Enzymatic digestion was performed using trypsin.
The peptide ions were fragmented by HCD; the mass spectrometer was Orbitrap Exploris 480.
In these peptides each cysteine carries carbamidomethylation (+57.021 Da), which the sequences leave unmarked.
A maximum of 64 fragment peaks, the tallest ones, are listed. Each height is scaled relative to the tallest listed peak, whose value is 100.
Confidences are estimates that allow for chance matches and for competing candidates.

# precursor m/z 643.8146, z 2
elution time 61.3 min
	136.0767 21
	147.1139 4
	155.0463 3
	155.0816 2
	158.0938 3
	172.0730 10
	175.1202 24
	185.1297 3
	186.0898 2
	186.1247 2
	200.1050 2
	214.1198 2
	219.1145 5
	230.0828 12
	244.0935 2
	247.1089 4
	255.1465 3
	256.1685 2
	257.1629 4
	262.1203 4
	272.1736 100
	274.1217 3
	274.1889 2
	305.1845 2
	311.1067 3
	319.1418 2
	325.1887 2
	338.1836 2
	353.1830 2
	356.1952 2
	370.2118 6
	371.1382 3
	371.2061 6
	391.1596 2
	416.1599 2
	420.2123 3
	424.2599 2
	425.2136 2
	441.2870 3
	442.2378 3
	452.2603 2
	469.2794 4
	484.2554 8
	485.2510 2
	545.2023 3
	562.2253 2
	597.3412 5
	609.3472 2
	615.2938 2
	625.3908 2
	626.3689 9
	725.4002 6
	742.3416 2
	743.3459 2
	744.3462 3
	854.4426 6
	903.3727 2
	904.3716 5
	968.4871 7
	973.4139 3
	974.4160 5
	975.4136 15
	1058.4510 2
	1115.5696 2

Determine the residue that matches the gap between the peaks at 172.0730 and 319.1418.
The residue mass of phenylalanine (F) is 147.0684, which matches the gap of 147.0688.

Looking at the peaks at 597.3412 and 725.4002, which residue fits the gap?
Here the gap is 128.0590, a match for glutamine (Q) with its residue mass of 128.0586.

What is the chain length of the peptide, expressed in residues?
11 residues.

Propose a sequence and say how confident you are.
GNFNEQLPDPR (confident)

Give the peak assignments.
b2-NH3+	155.0463
y1-NH3+	158.0938
b2+	172.0730
y1+	175.1202
internal-NE	244.0935
y2-NH3+	255.1465
internal-NF	262.1203
y2+	272.1736
b3+	319.1418
b4-NH3+	416.1599
y4+	484.2554
b5-NH3+	545.2023
b5+	562.2253
y5+	597.3412
y6+	725.4002
y7+	854.4426
y8+	968.4871

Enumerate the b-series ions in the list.
b2, b3 and b5.

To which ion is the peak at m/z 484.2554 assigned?
It is y4+ at m/z 484.2554: the last 4 residues (PDPR), charge 1+.

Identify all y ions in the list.
y1, y2, y4, y5, y6, y7 and y8.

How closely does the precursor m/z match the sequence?
Theoretical m/z 643.8098; mass error +7.4 ppm.